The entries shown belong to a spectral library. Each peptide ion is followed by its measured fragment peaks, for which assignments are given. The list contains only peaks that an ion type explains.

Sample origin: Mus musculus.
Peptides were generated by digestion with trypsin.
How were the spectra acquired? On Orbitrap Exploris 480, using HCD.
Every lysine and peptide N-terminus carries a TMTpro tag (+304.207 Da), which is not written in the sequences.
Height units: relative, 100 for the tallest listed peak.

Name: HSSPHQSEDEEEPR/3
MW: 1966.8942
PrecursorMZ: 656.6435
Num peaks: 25
175.1201 16 y1
207.1254 39 PH-CO internal
221.6415 11 b1++
235.1206 32 PH internal
255.1471 29 y2-NH3
272.1736 100 y2
299.6690 25 b3-H2O++
442.2763 32 b1
489.7616 16 b6++
529.3090 21 b2
530.2607 15 y4
588.3483 11 a3
598.3297 24 b3-H2O
616.3418 54 b3
659.3028 22 y5
774.3309 18 y6
903.3730 11 y7
990.4059 37 y8
991.4100 42 y8 13C
1100.4552 11 y9-H2O
1101.4485 17 y9-NH3
1118.4680 23 y9
1119.4719 28 y9 13C
1255.5264 15 y10
1352.5786 10 y11
P(correct): 0.99

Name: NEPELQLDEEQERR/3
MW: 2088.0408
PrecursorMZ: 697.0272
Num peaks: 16
166.1147 49 y2++
175.1201 100 y1
331.2227 20 y2
419.2597 22 b1
423.7096 50 y6++
548.3039 100 b2
658.3382 17 y10++
658.8387 23 y10++ 13C
771.3860 32 y12++
774.4006 91 b4
829.3851 20 y6-NH3
846.4118 33 y6
887.4862 22 b5
944.4127 25 y7-NH3
945.4157 26 y7-NH3 13C
1057.4976 24 y8-NH3
P(correct): 0.99

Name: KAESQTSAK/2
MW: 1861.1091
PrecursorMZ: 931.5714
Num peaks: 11
305.2162 32 whole tag
451.3241 92 y1
737.5249 52 b1
922.5614 42 precursor-H2O++
937.6044 100 b3
1024.6362 48 b4
1125.6155 82 y8
1152.6962 48 b5
1253.7488 47 b6
1340.7770 36 b7
1411.8239 39 b8
P(correct): 0.99

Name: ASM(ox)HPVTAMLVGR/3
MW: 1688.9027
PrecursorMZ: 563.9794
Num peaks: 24
158.0935 7 y1-NH3
169.1348 49 PV-CO internal
175.1202 24 y1
197.1299 16 PV internal
232.1422 7 y2
298.1786 6 PVT internal
305.2162 11 whole tag
374.1955 8 b4++
376.2542 15 b1
417.2193 7 TAML internal
444.2968 10 y4
445.2763 12 b2-H2O
463.2871 34 b2
546.3245 46 b3-CH4SO
575.3379 14 y5
592.3144 7 b3-H2O
610.3238 34 b3
646.3750 24 y6
683.3848 20 b4-CH4SO
719.3893 6 a4
747.3836 11 b4
747.4229 100 y7
846.4927 30 y8
943.5462 95 y9
P(correct): 0.99

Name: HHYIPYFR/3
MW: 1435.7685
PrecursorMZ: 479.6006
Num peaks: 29
120.0816 9 imm F
136.0766 42 imm Y
158.0935 7 y1-NH3
175.1201 26 y1
233.1302 15 PY-CO internal
261.1255 15 PY internal
273.1367 9 HY-CO internal
283.1462 5 y4-NH3++
290.1720 39 b2++
291.6575 4 y4++
301.1316 10 HY internal
305.1630 14 y2-NH3
305.2157 7 whole tag
311.1407 3 YF internal
322.1895 7 y2
371.7042 9 b3++
408.1942 4 PYF internal
414.2811 30 a1
442.2764 100 b1
468.2272 4 y3-NH3
485.2538 9 y3
498.2614 3 y7++
551.3418 8 a2
565.2805 16 y4-NH3
579.3365 25 b2
582.3071 81 y4
695.3921 32 y5
858.4562 30 y6
995.5151 7 y7
P(correct): 0.99

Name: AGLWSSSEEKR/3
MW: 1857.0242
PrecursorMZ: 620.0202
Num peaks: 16
159.0928 58 imm W
175.1202 100 y1
304.2165 33 y2++
305.2163 53 whole tag
376.2543 50 b1
433.2763 32 b2
518.3660 29 a3
546.3609 74 b3
590.3980 35 y2-NH3
607.4247 25 y2
614.0155 22 precursor-H2O+++
741.9030 56 y10++
1039.5789 23 y6
1126.6130 49 y7
1251.6226 24 b9
1312.6952 45 y8
P(correct): 0.99